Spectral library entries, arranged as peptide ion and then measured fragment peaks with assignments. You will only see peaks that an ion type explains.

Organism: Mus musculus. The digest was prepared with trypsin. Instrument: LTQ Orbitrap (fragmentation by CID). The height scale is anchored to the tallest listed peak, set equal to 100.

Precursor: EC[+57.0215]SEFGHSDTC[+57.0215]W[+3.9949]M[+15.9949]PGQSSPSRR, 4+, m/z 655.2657
(199.071, 3) internal SE-H2O
(217.082, 2) internal SE
(272.069, 9) b2-H2O
(290.080, 3) b2
(324.505, 2) y9+++
(359.101, 6) b3-H2O
(364.150, 5) internal SEF
(397.146, 1) internal GHSD
(436.875, 3) y11+++
(437.727, 2) y8++
(486.254, 78) y9++
(488.144, 17) b4-H2O
(490.218, 6) y12+++
(523.900, 8) y13+++
(559.771, 29) y10++
(566.703, 11) b10-H2O++
(582.997, 2) y20++++
(583.248, 3) y20++++ M+1
(635.212, 11) b5-H2O
(636.939, 6) y16+++
(645.802, 2) y11-H2O++
(646.295, 12) y11-NH3++
(704.970, 100) y18+++
(734.823, 17) y12++
(741.755, 3) b12-H2O++
(747.983, 23) y19+++
(776.994, 85) y20+++
(785.347, 13) y13++
(810.861, 2) y14-CH4SO++
(815.272, 23) b13-H2O++
(842.860, 9) y14++
(854.377, 4) y15-CH4SO++
(877.371, 5) y15-H2O++
(886.376, 20) y15++
(1031.350, 7) b9-H2O
(1132.397, 7) b10-H2O
(1292.428, 4) b11-H2O
(1482.500, 2) b12-H2O
Estimated probability: 0.90

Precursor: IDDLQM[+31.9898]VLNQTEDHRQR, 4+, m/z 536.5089
(201.123, 4) a2
(229.118, 9) b2
(298.672, 6) y4++
(344.145, 5) b3
(356.183, 2) y5++
(395.190, 4) y9+++
(420.706, 2) y6++
(429.234, 3) a4
(432.884, 6) y10+++
(457.228, 4) b4
(462.223, 4) y7-H2O++
(465.907, 3) y11+++
(471.230, 11) y7++
(520.250, 5) y12+++
(526.254, 7) y8-H2O++
(526.748, 4) y8-NH3++
(562.936, 13) y13+++
(583.276, 5) y9-H2O++
(583.769, 5) y9-NH3++
(585.287, 7) b5
(592.281, 70) y9++
(596.336, 2) y4
(600.631, 9) y14+++
(638.973, 100) y15+++
(639.817, 3) y10-H2O++
(648.823, 49) y10++
(677.316, 78) y16+++
(698.357, 9) y11++
(730.306, 2) b6-H2O
(748.317, 19) b6
(779.872, 12) y12++
(829.375, 3) b7-H2O
(843.901, 2) y13++
(847.385, 22) b7
(960.468, 2) b8
Estimated probability: 0.90